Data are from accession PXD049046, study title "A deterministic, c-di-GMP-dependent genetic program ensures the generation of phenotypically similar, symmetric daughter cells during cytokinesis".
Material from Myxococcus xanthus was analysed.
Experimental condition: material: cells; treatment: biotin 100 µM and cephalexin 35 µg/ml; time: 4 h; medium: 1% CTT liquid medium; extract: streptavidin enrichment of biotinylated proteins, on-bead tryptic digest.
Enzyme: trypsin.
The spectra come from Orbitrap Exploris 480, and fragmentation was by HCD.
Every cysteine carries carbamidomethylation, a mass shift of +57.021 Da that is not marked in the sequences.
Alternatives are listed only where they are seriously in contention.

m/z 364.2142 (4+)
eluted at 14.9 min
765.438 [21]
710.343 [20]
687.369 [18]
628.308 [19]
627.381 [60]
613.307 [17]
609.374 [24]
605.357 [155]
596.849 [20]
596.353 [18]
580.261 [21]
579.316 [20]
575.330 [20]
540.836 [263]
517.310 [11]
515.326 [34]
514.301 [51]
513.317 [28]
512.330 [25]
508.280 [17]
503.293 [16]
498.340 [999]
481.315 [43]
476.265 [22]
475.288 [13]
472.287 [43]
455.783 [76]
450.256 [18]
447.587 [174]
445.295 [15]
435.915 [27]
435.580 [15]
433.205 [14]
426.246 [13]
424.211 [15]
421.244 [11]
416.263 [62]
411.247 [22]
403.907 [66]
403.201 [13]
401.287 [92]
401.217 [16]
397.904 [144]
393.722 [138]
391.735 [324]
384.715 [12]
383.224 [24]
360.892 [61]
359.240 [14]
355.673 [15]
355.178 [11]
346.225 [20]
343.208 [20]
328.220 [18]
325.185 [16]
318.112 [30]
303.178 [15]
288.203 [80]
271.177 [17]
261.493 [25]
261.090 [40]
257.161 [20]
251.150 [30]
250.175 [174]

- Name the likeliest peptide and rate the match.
  LMEGLKPGRPVTR
Estimated probability: 99%
Competing matches: -

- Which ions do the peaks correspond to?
  y7++ at 391.735; y10++ at 540.836; y12+++ at 447.587; y11++ at 605.357; y8++ at 455.783; y11+++ at 403.907; y10+++ at 360.892; y4 at 472.287; internal MEG at 318.112; y7+++ at 261.493; y9++ at 512.330; y7-NH3++ at 383.224; y7-NH3 at 765.438; y11-NH3++ at 596.849; y6++ at 343.208; y11-H2O++ at 596.353

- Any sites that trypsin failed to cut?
  No missed sites.

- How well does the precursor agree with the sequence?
  theoretical_mz=364.2132; error=+2.9 ppm.

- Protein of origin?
  DUF3445 domain-containing protein (BHS09_35705, A0AAE6G6K1), residues 183 to 195 (other genes whose proteins hold it: 1).

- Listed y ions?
  y4, y6, y7, y8, y9, y10, y11 and y12.